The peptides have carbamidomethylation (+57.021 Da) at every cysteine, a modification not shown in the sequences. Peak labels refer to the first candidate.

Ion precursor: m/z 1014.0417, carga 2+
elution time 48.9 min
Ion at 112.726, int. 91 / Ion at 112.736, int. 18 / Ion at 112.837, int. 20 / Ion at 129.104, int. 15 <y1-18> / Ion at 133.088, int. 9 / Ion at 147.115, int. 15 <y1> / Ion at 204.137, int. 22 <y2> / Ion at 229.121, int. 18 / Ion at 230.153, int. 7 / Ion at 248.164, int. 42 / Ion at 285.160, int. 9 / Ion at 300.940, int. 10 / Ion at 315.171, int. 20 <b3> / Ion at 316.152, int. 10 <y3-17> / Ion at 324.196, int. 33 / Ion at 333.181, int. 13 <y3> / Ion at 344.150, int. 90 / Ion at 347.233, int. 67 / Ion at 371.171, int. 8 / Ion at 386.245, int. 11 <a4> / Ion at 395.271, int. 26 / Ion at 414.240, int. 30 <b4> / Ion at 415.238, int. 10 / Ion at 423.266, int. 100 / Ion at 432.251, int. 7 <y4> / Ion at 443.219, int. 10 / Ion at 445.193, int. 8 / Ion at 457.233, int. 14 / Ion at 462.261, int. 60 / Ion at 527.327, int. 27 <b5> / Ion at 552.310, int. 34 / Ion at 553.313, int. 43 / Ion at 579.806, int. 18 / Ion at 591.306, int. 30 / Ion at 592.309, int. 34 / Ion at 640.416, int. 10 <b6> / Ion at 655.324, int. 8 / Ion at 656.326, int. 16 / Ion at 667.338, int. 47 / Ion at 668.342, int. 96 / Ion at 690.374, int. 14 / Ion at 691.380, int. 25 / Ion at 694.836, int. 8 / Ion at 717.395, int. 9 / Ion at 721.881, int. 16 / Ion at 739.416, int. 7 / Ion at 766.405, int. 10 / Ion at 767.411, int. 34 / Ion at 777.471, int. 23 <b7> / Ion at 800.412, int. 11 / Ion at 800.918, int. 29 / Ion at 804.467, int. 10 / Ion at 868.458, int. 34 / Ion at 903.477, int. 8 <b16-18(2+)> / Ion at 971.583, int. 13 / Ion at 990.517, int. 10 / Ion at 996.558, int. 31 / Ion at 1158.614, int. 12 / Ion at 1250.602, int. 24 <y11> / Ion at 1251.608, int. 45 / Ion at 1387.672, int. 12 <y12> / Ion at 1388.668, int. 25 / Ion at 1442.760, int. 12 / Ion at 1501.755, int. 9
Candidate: ISNVLIHPSDVYEQVEGK 0.90
Monoisotopic mass: 2026.0371 Da; Precursor mass error: +15.6 ppm; Share of listed intensity explained: 16%; Cleavages seen: 9 of 17; From protein: Class I SAM-dependent methyltransferase (CKN69_03555, A0A2R7ZTS2); Residues: 108-125

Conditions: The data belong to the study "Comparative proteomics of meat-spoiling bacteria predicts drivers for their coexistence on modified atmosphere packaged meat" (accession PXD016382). The sample: material: bacterial cells; medium: meat simulation medium; time: exponential growth phase. Protein cleavage by trypsin. The instrument in this experiment was Q Exactive HF-X; ions were fragmented by HCD.